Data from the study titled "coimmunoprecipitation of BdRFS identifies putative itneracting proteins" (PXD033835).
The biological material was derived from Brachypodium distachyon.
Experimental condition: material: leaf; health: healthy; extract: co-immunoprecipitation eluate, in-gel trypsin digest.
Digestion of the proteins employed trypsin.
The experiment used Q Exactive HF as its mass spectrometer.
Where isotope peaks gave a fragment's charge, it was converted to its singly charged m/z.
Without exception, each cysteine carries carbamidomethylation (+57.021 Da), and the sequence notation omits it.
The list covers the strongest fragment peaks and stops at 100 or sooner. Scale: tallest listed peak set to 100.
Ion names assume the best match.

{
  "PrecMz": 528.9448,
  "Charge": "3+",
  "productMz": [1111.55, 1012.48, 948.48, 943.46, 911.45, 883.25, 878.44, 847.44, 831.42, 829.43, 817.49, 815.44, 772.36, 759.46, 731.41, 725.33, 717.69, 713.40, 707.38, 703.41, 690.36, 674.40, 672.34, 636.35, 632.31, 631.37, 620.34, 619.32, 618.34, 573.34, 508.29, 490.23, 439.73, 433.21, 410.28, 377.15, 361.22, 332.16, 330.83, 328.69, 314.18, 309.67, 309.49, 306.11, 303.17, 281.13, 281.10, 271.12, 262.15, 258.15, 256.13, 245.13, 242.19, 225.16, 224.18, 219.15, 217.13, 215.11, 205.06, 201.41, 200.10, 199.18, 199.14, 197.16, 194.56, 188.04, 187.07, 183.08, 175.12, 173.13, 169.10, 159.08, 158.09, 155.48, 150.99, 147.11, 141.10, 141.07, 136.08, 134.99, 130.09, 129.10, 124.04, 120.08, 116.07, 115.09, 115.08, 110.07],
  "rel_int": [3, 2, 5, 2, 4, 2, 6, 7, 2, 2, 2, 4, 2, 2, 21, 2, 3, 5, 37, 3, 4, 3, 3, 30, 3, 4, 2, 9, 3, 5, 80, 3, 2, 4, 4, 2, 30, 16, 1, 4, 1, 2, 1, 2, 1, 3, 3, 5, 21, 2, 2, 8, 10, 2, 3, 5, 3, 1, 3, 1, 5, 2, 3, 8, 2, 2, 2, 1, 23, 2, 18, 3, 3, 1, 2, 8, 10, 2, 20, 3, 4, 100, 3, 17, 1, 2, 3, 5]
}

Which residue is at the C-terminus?
Arginine, i.e. R.

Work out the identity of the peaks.
175.12 y_1 +R, 262.15 y_2 +S, 361.22 y_3 +V, 508.29 y_4 +F, 636.35 y_5 +Q, 707.38 y_6 +A, 911.45 y_8 +GM(+15.99), 1012.48 y_9 +T, 242.19 b_2 +KL, 410.28 b_4 +PA, 573.34 b_5 +Y, 731.41 b_7 +TG, 878.44 b_8 +M(+15.99), 439.73 b_8^2, 158.09 y_1-NH3, 245.13 y_2-NH3, 618.34 y_5-H2O, 619.32 y_5-NH3, 309.67 y_5-H2O^2, 690.36 y_6-NH3, 847.44 y_8-CH4SO, 1111.55 y_10-CH4SO, 224.18 b_2-H2O, 225.16 b_2-NH3, 328.69 b_6-H2O^2, 713.40 b_7-H2O, 703.41 a_7, 141.07 TG-H2O internal, 141.10 PA-CO internal, 159.08 TG internal, 169.10 PA internal, 200.10 AQ internal, 205.06 GM(+15.99) internal, 306.11 TGM(+15.99) internal, 332.16 PAY internal, 377.15 TGM(+15.99)A internal, 433.21 PAYT internal, 490.23 PAYTG internal, 120.08 immonium F, 136.08 immonium Y

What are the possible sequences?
{"KLPAYTGM(+15.99)AQFVSR": "almost certain"}

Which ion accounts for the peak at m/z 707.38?
The ion observed at m/z 707.38 is y_6. It represents the last 6 residues (AQFVSR), charge 1+.

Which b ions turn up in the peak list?
b2, b4, b5, b7 and b8.

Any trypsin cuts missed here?
No cut occurred after K1, so the count is 1.

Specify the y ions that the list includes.
y1, y2, y3, y4, y5, y6, y8 and y9.